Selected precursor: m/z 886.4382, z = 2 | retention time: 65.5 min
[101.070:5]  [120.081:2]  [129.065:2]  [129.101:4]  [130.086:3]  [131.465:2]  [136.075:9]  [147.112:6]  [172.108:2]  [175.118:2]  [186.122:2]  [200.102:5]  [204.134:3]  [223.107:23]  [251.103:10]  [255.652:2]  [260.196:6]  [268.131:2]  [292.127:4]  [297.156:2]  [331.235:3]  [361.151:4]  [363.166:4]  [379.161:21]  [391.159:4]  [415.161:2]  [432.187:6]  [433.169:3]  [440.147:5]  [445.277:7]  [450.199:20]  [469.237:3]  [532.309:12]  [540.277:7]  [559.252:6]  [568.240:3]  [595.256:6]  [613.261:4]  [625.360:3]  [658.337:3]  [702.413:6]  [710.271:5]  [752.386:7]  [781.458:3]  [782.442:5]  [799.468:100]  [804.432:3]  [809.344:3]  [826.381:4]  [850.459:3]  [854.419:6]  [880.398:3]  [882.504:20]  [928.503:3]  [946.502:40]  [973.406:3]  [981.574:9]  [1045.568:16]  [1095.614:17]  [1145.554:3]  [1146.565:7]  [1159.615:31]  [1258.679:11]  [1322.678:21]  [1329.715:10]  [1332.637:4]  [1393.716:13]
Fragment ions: y1 147.112 | y2 260.196 | y3 331.235 | y4 445.277 | y5 532.309 | y7 702.413 | y8 799.468 | y9 946.502 | y10 1045.568 | y11 1159.615 | y12 1322.678 | y13 1393.716 | b2 251.103 | b3 379.161 | b4 450.199 | b5 613.261 | b7 826.381 | b8 973.406 | y1-H2O 129.101 | y1-NH3 130.086 | y8-H2O 781.458 | y8-NH3 782.442 | y9-CH4SO 882.504 | y10-CH4SO 981.574 | y11-CH4SO 1095.614 | y12-CH4SO 1258.679 | y13-CH4SO 1329.715 | y14-H2O^2 752.386 | b3-H2O 361.151 | b4-H2O 432.187 | b4-NH3 433.169 | b5-H2O 595.256 | b6-NH3 710.271 | b7-NH3 809.344 | a2 223.107 | int QA-CO 172.108 | int QA 200.102 | int YQ 292.127 | int YQA 363.166 | int PGLSNA 540.277 | imm(Q) 101.070 | imm(Y) 136.075
Best match: SYQAYNVM[+15.9949]PGLSNALK - 99%
Modified residues: oxidation on M8
Chemical formula: C78H122N20O25S
Precursor error: +0.4 ppm
Cleavages seen: 13 of 15
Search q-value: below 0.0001
Protein's organism: Pisum sativum
Observed mass: 1770.862 Da

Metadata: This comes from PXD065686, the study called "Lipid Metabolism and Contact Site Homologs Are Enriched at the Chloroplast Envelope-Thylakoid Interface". Sampled organism(s): Lathyrus oleraceus. Conditions of this sample: material: chloroplast membrane fraction; extract: sucrose gradient membrane fraction, in-gel tryptic digest. enzyme=trypsin. Instrument = Orbitrap Eclipse.